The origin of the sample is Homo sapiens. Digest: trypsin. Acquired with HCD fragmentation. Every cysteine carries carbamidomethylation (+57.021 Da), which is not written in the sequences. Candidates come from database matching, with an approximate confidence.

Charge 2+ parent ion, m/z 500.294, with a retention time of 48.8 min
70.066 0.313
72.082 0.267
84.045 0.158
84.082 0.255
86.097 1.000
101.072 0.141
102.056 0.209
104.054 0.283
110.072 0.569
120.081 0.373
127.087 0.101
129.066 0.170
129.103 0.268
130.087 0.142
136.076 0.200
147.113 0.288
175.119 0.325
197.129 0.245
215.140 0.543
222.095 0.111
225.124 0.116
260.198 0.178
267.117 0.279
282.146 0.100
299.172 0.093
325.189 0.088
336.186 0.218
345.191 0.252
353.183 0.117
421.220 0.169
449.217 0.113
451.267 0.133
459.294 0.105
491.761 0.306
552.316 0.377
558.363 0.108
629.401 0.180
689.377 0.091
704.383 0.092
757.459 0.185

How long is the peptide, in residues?
A total of 10 residues.

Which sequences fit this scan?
{"EIGAAVQALK": 0.99}

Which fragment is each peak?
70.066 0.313 unknown
72.082 0.267 imm V
84.045 0.158 imm E-18
84.082 0.255 imm K-17
86.097 1.000 imm L/I
101.072 0.141 imm Q
102.056 0.209 a1
104.054 0.283 unknown
110.072 0.569 unknown
120.081 0.373 unknown
127.087 0.101 unknown
129.066 0.170 unknown
129.103 0.268 y1-18
130.087 0.142 y1-17
136.076 0.200 unknown
147.113 0.288 y1
175.119 0.325 unknown
197.129 0.245 unknown
215.140 0.543 a2
222.095 0.111 unknown
225.124 0.116 b2-18
260.198 0.178 y2
267.117 0.279 unknown
282.146 0.100 b3-18
299.172 0.093 int AVQ
325.189 0.088 unknown
336.186 0.218 unknown
345.191 0.252 unknown
353.183 0.117 b4-18
421.220 0.169 unknown
449.217 0.113 unknown
451.267 0.133 unknown
459.294 0.105 y4
491.761 0.306 unknown
552.316 0.377 unknown
558.363 0.108 y5
629.401 0.180 y6
689.377 0.091 unknown
704.383 0.092 unknown
757.459 0.185 y8

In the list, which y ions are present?
y1, y2, y4, y5, y6 and y8.

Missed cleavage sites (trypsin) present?
No.

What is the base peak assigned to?
m/z 86.097 is due to imm L/I, that is, the immonium ion of leucine or isoleucine.

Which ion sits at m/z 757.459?
m/z 757.459 is labelled y8, which refers to the last 8 residues (GAAVQALK), charge 1+.